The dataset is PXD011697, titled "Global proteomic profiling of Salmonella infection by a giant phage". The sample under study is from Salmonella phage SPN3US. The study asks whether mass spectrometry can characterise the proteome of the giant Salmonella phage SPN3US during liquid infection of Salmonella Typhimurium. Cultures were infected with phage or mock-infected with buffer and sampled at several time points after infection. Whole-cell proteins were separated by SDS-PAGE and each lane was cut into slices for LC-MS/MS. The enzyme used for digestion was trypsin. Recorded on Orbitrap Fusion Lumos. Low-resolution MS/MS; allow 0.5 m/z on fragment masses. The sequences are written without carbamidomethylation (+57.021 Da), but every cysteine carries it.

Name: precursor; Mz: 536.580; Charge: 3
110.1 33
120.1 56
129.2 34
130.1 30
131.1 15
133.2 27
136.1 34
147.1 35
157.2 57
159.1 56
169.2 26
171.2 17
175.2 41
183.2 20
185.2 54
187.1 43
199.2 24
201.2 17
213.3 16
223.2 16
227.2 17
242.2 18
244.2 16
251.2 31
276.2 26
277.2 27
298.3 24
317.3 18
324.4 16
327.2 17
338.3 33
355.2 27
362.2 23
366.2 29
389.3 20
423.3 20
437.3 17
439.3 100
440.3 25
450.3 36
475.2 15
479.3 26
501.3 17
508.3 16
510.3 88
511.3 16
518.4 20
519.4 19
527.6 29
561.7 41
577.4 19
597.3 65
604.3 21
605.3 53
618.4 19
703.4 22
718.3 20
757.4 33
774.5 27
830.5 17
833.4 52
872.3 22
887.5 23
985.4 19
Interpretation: EGWLHIDCSATYR
Reliability: 99%
Molecular formula: C70H102N20O22S
Explained intensity: 43%
Backbone bonds with an ion: 11 of 12
Measured neutral mass: 1606.718 Da
Stretches of unproven order: E1-G2
Matched peaks: 439.3 y(3)+; 510.3 y(4)+; 597.3 y(5)+; 157.2 y(1)-H2O+; 159.1 imm. W; 605.3 b(5)-H2O+; 187.1 b(2)+; 175.2 y(1)+; 561.7 y(9)++; 136.1 imm. Y; 338.3 y(2)+; 110.1 imm. H; 757.4 y(6)+; 355.2 b(3)-H2O+; 440.3 y(3)+ isotope; 872.3 y(7)+; 985.4 y(8)+; 618.4 y(10)++; 511.3 y(4)+ isotope